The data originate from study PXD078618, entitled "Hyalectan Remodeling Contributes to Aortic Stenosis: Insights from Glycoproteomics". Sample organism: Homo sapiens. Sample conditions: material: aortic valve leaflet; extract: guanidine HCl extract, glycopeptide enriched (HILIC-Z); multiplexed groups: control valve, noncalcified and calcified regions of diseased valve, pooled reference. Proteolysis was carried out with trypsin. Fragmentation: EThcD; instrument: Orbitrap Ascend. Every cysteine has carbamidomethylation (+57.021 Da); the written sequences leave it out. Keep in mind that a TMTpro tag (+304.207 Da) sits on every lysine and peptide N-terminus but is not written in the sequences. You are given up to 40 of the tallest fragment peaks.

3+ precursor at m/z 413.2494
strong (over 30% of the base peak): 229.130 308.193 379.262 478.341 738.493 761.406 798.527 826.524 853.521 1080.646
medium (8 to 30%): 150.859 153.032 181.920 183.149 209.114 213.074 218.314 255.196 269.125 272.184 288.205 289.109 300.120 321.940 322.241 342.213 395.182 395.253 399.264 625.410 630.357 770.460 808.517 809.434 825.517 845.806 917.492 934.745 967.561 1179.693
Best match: RFIDNLR (0.99)
PTMs: only the fixed ones | Formula: C49[13C]7H93N15[15N]2O14 | Theoretical neutral mass: 1236.7263 Da | Error: +0.0 ppm | Protein match: Collagen alpha-1(VI) chain (COL6A1, P12109) | Location: 68-74 | Taxon: Homo sapiens | Neutral mass: 1236.726 Da | Order not fixed by the main ion series: none
Annotated peaks:
mz,ion
272.184,z2
288.205,y2
478.341,c1
625.410,c2
630.357,y5
738.493,c3
761.406,z6
853.521,c4
967.561,c5
1080.646,c6